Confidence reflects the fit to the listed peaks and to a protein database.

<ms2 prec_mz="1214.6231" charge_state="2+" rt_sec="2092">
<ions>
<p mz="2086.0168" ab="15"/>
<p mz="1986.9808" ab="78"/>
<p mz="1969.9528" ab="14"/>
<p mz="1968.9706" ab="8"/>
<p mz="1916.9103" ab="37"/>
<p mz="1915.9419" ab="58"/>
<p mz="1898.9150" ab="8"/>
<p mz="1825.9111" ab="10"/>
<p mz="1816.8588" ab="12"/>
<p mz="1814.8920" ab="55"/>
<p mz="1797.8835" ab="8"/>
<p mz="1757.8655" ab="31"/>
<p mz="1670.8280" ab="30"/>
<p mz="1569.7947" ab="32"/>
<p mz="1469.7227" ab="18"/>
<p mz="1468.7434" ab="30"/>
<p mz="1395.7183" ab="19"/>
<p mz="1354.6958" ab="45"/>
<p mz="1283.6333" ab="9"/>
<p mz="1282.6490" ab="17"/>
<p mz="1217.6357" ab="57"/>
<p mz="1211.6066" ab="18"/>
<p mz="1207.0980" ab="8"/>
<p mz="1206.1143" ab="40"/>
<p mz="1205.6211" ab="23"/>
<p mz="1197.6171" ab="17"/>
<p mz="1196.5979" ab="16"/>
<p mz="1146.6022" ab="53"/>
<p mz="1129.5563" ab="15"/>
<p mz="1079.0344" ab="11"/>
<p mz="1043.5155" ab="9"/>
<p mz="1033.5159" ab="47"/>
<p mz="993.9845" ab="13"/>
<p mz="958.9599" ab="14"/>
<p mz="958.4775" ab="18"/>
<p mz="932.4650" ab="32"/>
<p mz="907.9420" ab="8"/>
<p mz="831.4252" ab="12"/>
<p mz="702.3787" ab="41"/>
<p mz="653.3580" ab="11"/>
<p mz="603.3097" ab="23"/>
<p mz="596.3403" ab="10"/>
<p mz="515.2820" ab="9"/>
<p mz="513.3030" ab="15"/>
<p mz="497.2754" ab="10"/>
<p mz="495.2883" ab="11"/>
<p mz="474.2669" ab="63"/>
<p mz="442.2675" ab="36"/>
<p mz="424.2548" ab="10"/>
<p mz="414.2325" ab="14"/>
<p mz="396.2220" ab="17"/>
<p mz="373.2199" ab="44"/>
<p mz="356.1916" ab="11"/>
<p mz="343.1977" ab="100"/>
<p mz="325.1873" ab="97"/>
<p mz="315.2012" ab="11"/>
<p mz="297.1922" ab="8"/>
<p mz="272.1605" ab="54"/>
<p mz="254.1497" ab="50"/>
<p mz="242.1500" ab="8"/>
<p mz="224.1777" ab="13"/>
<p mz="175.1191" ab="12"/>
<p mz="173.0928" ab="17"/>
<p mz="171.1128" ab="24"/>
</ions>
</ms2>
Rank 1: AVTAVATGSTTNHALTTEVETPTR (almost certain)
Elemental formula: C101H170N30O39
Monoisotopic mass: 2427.2241 Da
Bonds covered: 21 of 23
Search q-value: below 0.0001
Observed mass: 2427.232 Da
Fragment matches:
b2+	171.1128
internal TA	173.0928
y1+	175.1191
internal AVA	242.1500
b3-H2O+	254.1497
b3+	272.1605
a4+	315.2012
b4-H2O+	325.1873
b4+	343.1977
y3-NH3+	356.1916
y3+	373.2199
b5-H2O+	424.2548
b5+	442.2675
y4+	474.2669
b6-H2O+	495.2883
b6+	513.3030
b7-H2O+	596.3403
y5+	603.3097
b8-H2O+	653.3580
y6+	702.3787
y7+	831.4252
y17++	907.9420
y8+	932.4650
y18++	958.4775
y19++	993.9845
y9+	1033.5159
y20++	1043.5155
y21++	1079.0344
y22++	1129.5563
y10+	1146.6022
prec-H2O++	1205.6211
prec-NH3++	1206.1143
b13+	1211.6066
y11+	1217.6357
b14+	1282.6490
y12+	1354.6958
b15+	1395.7183
y13+	1468.7434
y14+	1569.7947
y15+	1670.8280
y16+	1757.8655
y17-NH3+	1797.8835
y17+	1814.8920
b19+	1825.9111
y18-NH3+	1898.9150
y18+	1915.9419
y19-H2O+	1968.9706
y19-NH3+	1969.9528
y19+	1986.9808
y20+	2086.0168

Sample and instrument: The material is from Streptomyces peucetius subsp. caesius. For digestion, trypsin was used. Peptides were fragmented with HCD and the spectra were recorded on Q Exactive HF.